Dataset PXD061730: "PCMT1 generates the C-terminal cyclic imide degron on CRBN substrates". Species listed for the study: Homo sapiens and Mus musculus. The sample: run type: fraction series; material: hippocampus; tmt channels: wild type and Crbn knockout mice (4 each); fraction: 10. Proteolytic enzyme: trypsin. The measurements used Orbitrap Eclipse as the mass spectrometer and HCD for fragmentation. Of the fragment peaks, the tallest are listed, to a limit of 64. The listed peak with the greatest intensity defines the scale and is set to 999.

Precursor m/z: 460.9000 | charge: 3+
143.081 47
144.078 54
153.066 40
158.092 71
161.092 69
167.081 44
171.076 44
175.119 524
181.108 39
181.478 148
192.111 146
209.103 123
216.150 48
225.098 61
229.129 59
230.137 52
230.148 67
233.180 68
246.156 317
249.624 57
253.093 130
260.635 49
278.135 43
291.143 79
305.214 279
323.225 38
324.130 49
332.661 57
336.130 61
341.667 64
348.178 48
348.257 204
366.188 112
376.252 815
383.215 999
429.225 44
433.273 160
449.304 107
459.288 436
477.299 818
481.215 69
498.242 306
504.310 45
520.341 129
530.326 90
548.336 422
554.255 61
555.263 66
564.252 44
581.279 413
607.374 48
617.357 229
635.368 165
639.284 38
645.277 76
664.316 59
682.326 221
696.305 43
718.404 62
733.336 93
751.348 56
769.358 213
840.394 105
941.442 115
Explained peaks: 175.119 y1+, 246.156 y2+, 383.215 y3+, 192.111 y3++, 498.242 y4+, 249.624 y4++, 645.277 y5+, 376.252 b1+, 477.299 b2+, 548.336 b3+, 635.368 b4+, 158.092 y1-NH3+, 229.129 y2-NH3+, 366.188 y3-NH3+, 481.215 y4-NH3+, 581.279 y5-CH4SO+, 682.326 y6-CH4SO+, 769.358 y7-CH4SO+, 840.394 y8-CH4SO+, 941.442 y9-CH4SO+, 459.288 b2-H2O+, 530.326 b3-H2O+, 617.357 b4-H2O+, 718.404 b5-H2O+, 348.257 a1+, 449.304 a2+, 520.341 a3+, 607.374 a4+, 181.108 internal HA-CO, 209.103 internal HA, 225.098 internal DH-CO, 253.093 internal DH, 324.130 internal DHA, 305.214 intact tag
Proposed sequence: [+304.2071]-ATASTM[+15.9949]DHAR
Certainty: 99%
Modifications: a TMTpro tag on the N-terminus and oxidation on M6
Calculated monoisotopic mass: 1379.6788 Da
Precursor mass error: -0.5 ppm
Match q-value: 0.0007
Cleavage: one end was not made by the enzyme
Residues the ladder does not order: none